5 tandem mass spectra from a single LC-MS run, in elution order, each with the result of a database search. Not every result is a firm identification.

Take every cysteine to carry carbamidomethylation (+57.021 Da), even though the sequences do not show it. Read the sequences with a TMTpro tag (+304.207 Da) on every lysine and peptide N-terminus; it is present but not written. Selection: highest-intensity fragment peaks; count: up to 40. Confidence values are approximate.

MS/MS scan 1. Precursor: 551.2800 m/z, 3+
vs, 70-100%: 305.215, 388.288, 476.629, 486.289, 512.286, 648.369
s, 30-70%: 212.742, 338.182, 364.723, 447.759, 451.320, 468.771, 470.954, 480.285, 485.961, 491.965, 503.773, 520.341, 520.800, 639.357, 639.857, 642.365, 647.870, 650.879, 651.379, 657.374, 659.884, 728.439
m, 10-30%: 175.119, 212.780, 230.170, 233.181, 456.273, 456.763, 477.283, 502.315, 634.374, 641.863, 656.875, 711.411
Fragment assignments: 451.320 [y1+]; 520.341 [y2-H3PO4+]; 468.771 [b5-H3PO4++]; 305.215 [intact tag]
Assignment: S[+79.9663]RYSRS[+79.9663]K, probability 25%; alternatively SRYS[+79.9663]RS[+79.9663]K, probability 15%; alternatively SRY[+79.9663]SRS[+79.9663]K, probability 5%

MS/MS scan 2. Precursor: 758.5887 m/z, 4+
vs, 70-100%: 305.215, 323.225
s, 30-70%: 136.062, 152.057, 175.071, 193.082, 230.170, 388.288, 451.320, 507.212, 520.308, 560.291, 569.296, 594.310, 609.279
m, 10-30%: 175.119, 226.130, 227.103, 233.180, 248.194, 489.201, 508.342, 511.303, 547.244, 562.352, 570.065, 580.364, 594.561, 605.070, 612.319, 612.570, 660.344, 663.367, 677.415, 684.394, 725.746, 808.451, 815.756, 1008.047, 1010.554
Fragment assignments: nothing assigned
Assignment: unidentified

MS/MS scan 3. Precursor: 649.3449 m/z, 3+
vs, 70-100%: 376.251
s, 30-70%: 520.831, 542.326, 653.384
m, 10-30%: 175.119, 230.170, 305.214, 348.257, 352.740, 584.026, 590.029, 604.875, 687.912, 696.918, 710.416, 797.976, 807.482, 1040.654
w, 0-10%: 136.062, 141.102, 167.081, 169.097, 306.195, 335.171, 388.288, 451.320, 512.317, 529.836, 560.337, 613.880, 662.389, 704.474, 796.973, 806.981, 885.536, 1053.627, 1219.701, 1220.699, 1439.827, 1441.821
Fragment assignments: 175.119 [y1+]; 704.474 [y3+]; 352.740 [y3++]; 376.251 [b1+]; 1040.654 [y7-H3PO4+]; 520.831 [y7-H3PO4++]; 604.875 [y9-H3PO4++]; 542.326 [b3-H3PO4+]; 710.416 [b5-H3PO4+]; 807.482 [b6-H3PO4+]; 348.257 [a1+]; 141.102 [int PA-CO]; 169.097 [int PA]; 305.214 [intact tag]
Assignment: APS[+79.9663]PAPAVS[+79.9663]PKR, probability 90%

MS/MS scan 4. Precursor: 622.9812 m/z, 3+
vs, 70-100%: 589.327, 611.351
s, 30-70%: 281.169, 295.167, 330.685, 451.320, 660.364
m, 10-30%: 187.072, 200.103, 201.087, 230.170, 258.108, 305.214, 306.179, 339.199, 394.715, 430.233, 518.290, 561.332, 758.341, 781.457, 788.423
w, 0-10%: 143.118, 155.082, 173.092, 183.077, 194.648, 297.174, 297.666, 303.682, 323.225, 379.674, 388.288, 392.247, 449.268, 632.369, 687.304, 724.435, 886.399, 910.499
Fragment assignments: nothing assigned
Assignment: none found

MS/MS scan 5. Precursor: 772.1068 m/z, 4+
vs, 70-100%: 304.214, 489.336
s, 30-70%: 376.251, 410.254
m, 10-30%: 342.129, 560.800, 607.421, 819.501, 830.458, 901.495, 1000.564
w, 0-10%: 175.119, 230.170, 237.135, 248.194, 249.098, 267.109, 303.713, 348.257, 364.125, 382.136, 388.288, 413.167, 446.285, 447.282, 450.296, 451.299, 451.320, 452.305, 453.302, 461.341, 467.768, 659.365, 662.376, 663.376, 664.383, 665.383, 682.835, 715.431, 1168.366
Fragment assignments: nothing assigned
Assignment: no peptide assigned

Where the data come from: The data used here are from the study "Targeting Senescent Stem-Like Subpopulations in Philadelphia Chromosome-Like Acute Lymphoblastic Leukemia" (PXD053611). The material is from Mus musculus. The sample: run type: fraction series; material: leukemia cells from xenograft; health: CRLF2-rearranged Ph-like B-cell acute lymphoblastic leukemia; treatment: ruxolitinib in vivo; extract: TiO2 phosphopeptide enrichment; mixed channels: ruxolitinib 0, 3, 7, 28, 56 days in two xenograft models; fraction: 6. enzyme=trypsin. Precursors were fragmented using HCD; instrument: Q Exactive HF.